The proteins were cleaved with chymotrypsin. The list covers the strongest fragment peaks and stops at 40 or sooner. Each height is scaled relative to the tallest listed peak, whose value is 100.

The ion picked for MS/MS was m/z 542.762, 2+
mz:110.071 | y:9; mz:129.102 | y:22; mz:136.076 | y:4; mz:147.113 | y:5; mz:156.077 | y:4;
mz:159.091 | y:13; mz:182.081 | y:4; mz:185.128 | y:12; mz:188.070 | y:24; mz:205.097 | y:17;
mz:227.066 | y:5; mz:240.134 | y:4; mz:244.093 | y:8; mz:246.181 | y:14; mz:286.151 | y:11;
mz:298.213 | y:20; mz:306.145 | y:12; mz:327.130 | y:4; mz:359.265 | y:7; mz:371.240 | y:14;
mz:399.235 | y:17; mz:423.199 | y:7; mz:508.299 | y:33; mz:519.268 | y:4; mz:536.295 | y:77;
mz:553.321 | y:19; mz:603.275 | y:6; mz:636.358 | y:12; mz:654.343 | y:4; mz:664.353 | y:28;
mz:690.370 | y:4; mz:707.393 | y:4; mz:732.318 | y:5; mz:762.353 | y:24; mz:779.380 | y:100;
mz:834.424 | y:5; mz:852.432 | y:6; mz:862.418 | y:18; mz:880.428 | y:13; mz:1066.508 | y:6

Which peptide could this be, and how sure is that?
1. REIHQDTW: almost certain

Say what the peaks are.
b6 at 779.380; b4 at 536.295; a4 at 508.299; b5 at 664.353; b6-NH3 at 762.353; b7-H2O at 862.418; b3 at 399.235; y1 at 205.097; a3 at 371.240; imm(W) at 159.091; b7 at 880.428; y2 at 306.145; a5 at 636.358; b2 at 286.151; imm(H) at 110.071; int. QD at 244.093; a7 at 852.432; b4-NH3 at 519.268

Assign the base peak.
The identity of the m/z 779.380 peak is b6: the first 6 residues (REIHQD), charge 1+.